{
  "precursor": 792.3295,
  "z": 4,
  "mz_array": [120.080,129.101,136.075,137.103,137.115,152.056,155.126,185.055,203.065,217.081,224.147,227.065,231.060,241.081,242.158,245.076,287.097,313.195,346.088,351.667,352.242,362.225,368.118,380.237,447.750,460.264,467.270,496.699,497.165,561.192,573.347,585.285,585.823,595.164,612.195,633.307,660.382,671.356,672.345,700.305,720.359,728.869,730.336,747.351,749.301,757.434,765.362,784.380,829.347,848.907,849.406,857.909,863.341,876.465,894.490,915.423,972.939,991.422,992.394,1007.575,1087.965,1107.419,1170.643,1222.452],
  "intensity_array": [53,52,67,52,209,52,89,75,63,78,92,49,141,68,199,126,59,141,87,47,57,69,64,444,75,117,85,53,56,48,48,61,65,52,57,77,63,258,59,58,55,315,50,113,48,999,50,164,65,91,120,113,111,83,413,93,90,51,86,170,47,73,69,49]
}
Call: K[Label:13C(6)15N(2)]SGVSS[Phospho]DNEDDDDEEDGNYLHPSLFASK[Label:13C(6)15N(2)], probability 0.75; alternatively K[Label:13C(6)15N(2)]SGVS[Phospho]SDNEDDDDEEDGNYLHPSLFASK[Label:13C(6)15N(2)], probability 0.15; alternatively K[Label:13C(6)15N(2)]S[Phospho]GVSSDNEDDDDEEDGNYLHPSLFASK[Label:13C(6)15N(2)], probability 0.05
The fragments leave the site open.
From protein: Splicing factor, suppressor of white-apricot homolog (SFSWAP, Q12872); Position in protein: 278-305
Ion assignments for the first candidate: y1 (155.126), y2 (242.158), y3 (313.195), y4 (460.264), y5 (573.347), y6 (660.382), y7 (757.434), y8 (894.490), y8^2 (447.750), y9 (1007.575), y10 (1170.643), y10^2 (585.823), y12^2 (671.356), y13^2 (728.869), y15^2 (857.909), y16^2 (915.423), y17^2 (972.939), y19^2 (1087.965), b2 (224.147), b4 (380.237), b5 (467.270), b7 (749.301), b8 (863.341), b9 (992.394), b9^2 (496.699), b10 (1107.419), b11 (1222.452), y1-H2O (137.115), y13-NH3^2 (720.359), y14-H2O^2 (784.380), y15-H2O^2 (848.907), y15-NH3^2 (849.406), b4-H2O (362.225), b8-H3PO4 (765.362), a4 (352.242), int DD-CO (203.065), int ED-CO (217.081), int ED-H2O (227.065), int DD (231.060), int ED (245.076), int DGN (287.097), int DDD (346.088), F immonium (120.080), Y immonium (136.075)

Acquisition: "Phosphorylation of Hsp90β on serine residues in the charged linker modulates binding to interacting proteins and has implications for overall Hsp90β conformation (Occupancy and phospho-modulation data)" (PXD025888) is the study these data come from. Species: Homo sapiens. Measured on Orbitrap Fusion.